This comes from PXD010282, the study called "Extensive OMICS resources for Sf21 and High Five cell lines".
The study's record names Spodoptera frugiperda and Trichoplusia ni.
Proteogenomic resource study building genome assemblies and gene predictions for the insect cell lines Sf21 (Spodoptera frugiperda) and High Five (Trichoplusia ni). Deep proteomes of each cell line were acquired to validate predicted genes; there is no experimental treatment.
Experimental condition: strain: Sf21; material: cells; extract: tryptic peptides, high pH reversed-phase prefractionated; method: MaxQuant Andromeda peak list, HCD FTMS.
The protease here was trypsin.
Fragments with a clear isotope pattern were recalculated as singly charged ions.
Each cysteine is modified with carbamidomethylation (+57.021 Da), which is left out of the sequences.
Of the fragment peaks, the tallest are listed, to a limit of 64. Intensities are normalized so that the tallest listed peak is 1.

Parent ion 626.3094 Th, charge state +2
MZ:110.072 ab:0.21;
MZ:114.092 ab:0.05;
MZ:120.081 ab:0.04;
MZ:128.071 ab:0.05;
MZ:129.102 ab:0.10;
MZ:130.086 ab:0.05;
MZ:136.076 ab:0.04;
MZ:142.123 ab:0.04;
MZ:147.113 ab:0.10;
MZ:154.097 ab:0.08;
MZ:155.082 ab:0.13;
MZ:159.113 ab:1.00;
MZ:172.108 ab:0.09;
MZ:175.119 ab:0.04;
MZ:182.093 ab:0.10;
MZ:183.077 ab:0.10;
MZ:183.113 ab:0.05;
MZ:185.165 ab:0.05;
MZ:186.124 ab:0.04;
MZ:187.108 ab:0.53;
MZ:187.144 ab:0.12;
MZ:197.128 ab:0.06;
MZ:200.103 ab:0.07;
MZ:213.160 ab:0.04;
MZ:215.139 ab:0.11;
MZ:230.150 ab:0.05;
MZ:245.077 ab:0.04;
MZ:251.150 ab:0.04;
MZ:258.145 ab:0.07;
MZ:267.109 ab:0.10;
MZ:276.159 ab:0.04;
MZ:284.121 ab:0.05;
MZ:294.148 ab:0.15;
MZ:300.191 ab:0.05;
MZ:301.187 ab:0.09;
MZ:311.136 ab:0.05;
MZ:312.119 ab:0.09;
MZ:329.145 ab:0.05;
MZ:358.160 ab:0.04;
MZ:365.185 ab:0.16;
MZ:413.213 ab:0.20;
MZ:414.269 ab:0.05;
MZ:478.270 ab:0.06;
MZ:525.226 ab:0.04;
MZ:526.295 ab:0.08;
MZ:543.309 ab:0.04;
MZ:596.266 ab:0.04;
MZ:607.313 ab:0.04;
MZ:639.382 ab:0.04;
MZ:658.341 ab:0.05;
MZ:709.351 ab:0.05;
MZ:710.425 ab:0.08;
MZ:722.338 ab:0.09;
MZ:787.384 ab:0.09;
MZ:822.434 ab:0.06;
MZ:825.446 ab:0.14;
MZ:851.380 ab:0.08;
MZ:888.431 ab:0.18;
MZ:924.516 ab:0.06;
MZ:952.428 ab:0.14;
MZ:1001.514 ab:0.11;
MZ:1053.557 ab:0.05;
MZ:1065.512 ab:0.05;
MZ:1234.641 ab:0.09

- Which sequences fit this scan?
  SVLTEDELAM(ox)K (0.99)

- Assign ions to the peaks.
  [(159.113, "a2"), (187.108, "b2"), (888.431, "y8-CH4SO"), (365.185, "y3"), (294.148, "y2"), (952.428, "y8"), (1001.514, "y9-CH4SO"), (129.102, "y1-H2O"), (147.113, "y1"), (787.384, "y7-CH4SO"), (301.187, "y3-CH4SO"), (722.338, "y6"), (851.380, "y7"), (478.270, "y4"), (130.086, "y1-NH3"), (658.341, "y6-CH4SO"), (300.191, "b3"), (1065.512, "y9"), (414.269, "y4-CH4SO"), (230.150, "y2-CH4SO"), (358.160, "DEL internal"), (607.313, "y5"), (543.309, "y5-CH4SO")]

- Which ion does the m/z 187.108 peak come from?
  The peak at m/z 187.108 comes from b2, that is, the first 2 residues (SV), charge 1+.

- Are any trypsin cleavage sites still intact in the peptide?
  No site was missed.

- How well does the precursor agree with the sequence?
  The computed m/z is 626.3105; the error is therefore -1.7 ppm.